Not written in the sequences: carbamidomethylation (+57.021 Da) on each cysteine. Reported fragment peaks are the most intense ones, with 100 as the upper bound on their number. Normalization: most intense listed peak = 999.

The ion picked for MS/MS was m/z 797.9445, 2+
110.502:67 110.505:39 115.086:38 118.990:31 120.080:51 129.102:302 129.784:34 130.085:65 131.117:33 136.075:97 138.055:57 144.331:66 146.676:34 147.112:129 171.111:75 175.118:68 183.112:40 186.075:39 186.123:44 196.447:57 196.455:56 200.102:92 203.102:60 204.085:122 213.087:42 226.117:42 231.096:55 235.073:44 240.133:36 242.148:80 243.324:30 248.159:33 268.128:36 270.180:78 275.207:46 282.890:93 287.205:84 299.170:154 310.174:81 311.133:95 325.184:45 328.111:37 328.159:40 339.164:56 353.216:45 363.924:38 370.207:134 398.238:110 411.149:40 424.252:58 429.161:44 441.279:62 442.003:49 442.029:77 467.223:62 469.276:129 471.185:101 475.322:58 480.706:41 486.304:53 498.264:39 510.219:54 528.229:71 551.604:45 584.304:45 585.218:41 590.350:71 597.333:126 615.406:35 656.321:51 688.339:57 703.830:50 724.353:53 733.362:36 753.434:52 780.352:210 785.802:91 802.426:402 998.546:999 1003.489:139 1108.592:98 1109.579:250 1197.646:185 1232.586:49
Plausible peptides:
#1 VGLQAQPVPDDTVKK [very high]
PTMs: none; Molecular formula: C70H119N19O23; Error: +1.1 ppm; Explained intensity: 55%; Protein: Ankyrin 3 (ANK3, A0A671XW42); Residues: 1070-1084; Organism: Sparus aurata; Neutral mass: 1593.874 Da; Residues whose order the peaks leave open: V1-L3, P7-V8, P9-D10, T12-V13
Explained peaks: 129.10 = a2 | 130.09 = y1-NH3 | 147.11 = y1 | 171.11 = int GL | 200.10 = int QA | 213.09 = int PD | 226.12 = int QP | 242.15 = int LQ | 270.18 = b3 | 275.21 = y2 | 299.17 = int GLQ | 325.18 = int QPV | 328.11 = int PDD | 328.16 = int QAQ | 370.21 = int GLQA | 398.24 = b4 | 429.16 = int PDDT | 441.28 = a5 | 469.28 = b5 | 475.32 = y4 | 528.23 = int PDDTV | 590.35 = y5 | 597.33 = b6 | 656.32 = int PDDTVK | 802.43 = y7 | 998.55 = y9 | 1108.59 = y10-H2O | 1109.58 = y10-NH3 | 1197.65 = y11

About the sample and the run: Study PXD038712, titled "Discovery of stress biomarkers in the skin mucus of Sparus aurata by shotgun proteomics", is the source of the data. The specimen is from Sparus aurata. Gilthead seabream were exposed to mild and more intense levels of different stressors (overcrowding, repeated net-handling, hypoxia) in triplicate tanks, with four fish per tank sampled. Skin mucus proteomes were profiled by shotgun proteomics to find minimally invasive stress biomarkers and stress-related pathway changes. Conditions of this sample: material: skin mucus; treatment: hypoxia. The digestion used trypsin. The peptides were measured on Q Exactive.